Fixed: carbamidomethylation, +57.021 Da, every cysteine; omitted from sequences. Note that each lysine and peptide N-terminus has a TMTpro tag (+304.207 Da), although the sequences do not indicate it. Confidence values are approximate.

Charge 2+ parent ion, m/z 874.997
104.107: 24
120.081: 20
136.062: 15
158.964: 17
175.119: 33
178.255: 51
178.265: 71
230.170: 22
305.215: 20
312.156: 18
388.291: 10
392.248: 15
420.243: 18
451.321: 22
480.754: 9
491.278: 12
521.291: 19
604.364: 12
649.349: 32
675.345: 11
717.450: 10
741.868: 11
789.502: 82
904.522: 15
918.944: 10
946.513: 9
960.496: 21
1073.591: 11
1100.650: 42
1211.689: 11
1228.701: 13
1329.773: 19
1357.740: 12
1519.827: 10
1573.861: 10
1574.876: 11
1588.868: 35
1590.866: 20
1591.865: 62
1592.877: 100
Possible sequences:
1. SEQPVDILQIFR (prob. 99%)
PTMs: only the fixed ones
Molecular formula: C73[13C]7H130N18[15N]2O23
Explained intensity: 39%
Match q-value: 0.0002
Protein: Protein mono-ADP-ribosyltransferase PARP4 (Parp4, E9PYK3)
Taxon: Mus musculus
Precursor neutral mass: 1747.979 Da
Residues whose order the peaks leave open: P4-V5, L8-F11
Explained peaks:
104.107: 24 <none>
120.081: 20 <F immonium>
136.062: 15 <none>
158.964: 17 <none>
175.119: 33 <y1>
178.255: 51 <none>
178.265: 71 <none>
230.170: 22 <none>
305.215: 20 <intact tag>
312.156: 18 <internal PVD>
388.291: 10 <none>
392.248: 15 <b1>
420.243: 18 <none>
451.321: 22 <none>
480.754: 9 <none>
491.278: 12 <none>
521.291: 19 <b2>
604.364: 12 <none>
649.349: 32 <b3>
675.345: 11 <none>
717.450: 10 <none>
741.868: 11 <none>
789.502: 82 <y6>
904.522: 15 <y7>
918.944: 10 <none>
946.513: 9 <none>
960.496: 21 <b6>
1073.591: 11 <b7>
1100.650: 42 <y9>
1211.689: 11 <y10-NH3>
1228.701: 13 <y10>
1329.773: 19 <none>
1357.740: 12 <y11>
1519.827: 10 <none>
1573.861: 10 <none>
1574.876: 11 <b11>
1588.868: 35 <none>
1590.866: 20 <none>
1591.865: 62 <none>
1592.877: 100 <none>

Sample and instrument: Organism(s): Mus musculus. Recorded for this sample: material: heart. The peptides come from proteins digested with trypsin. MS2 spectra: HCD, acquired on Orbitrap Fusion Lumos.